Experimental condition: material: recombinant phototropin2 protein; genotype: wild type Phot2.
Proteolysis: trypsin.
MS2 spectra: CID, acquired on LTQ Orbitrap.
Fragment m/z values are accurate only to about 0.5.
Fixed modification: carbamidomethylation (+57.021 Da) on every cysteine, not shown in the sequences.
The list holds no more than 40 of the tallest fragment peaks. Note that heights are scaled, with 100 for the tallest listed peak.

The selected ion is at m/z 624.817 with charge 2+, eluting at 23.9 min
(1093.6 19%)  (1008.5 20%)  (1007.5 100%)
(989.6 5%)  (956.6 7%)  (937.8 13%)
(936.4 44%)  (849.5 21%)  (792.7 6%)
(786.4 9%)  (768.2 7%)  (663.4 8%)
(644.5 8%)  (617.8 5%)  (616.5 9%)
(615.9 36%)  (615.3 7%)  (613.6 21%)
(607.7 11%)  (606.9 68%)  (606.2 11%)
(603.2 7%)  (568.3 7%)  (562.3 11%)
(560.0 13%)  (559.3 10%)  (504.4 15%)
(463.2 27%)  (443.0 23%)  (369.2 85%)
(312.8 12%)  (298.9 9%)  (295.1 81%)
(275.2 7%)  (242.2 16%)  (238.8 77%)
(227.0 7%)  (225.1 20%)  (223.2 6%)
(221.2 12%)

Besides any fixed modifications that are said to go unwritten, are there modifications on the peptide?
No modifications to list.

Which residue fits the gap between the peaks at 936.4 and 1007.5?
The gap is 71.1, which matches alanine (A), residue mass 71.0.

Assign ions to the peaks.
y4+: 463.2
y5+ +V: 562.3
y6+ +T: 663.4
y8+ +GE: 849.5
y9+ +S: 936.4
y10+ +A: 1007.5
y10++: 504.4
b2+ +IQ: 242.2
b8+: 786.4
b10+ +GL: 956.6
b11+ +H: 1093.6
y2-H2O+: 275.2
y11-H2O++: 559.3
b2-NH3+: 225.1
b3-H2O+: 295.1
b8-H2O+: 768.2
precursor-H2O++: 615.9
y10+ iso1: 1008.5

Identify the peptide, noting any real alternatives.
IQASGETVGLHH
Estimated probability: 0.99
Alternatives: -

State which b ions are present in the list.
b2, b8, b10 and b11.

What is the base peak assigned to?
m/z 1007.5 is labelled y10+, which refers to the last 10 residues (ASGETVGLHH), charge 1+.

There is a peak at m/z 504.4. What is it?
m/z 504.4: y10++, the last 10 residues (ASGETVGLHH), charge 2+.

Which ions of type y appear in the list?
y4, y5, y6, y8, y9 and y10.